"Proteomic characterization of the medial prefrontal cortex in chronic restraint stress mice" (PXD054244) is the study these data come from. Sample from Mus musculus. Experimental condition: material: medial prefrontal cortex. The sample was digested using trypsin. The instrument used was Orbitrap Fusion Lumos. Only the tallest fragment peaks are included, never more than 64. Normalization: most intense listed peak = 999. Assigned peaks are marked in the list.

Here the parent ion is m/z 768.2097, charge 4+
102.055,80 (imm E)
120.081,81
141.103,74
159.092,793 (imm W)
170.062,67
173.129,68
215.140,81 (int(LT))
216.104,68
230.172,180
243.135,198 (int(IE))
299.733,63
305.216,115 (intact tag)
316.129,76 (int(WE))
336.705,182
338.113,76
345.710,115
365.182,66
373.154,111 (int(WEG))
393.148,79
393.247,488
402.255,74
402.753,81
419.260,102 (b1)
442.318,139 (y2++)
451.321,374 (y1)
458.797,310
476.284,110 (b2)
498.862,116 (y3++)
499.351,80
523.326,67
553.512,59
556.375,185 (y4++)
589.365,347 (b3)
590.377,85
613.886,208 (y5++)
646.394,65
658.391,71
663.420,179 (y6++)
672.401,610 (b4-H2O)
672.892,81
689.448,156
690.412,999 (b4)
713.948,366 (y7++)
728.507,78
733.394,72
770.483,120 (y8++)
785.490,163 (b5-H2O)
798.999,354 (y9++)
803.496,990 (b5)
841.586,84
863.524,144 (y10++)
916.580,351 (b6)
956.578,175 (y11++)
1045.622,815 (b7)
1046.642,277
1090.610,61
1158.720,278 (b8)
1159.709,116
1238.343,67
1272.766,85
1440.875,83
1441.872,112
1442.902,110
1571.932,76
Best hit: [TMTpro]-NGLTLIELWEGLTVDDIK[TMTpro]K[TMTpro]
How sure: confident
Could also be: none close
PTMs: a TMTpro tag on the N-terminus, a TMTpro tag on K18 and a TMTpro tag on K19 | Chemical formula: C122[13C]21H236N26[15N]6O40 | Monoisotopic mass: 3068.7943 Da | Intensity explained: 68% | Backbone bonds with an ion: 18 of 18 | Protein match: Succinyl-CoA:3-ketoacid coenzyme A transferase 1, mitochondrial (Oxct1, Q9D0K2)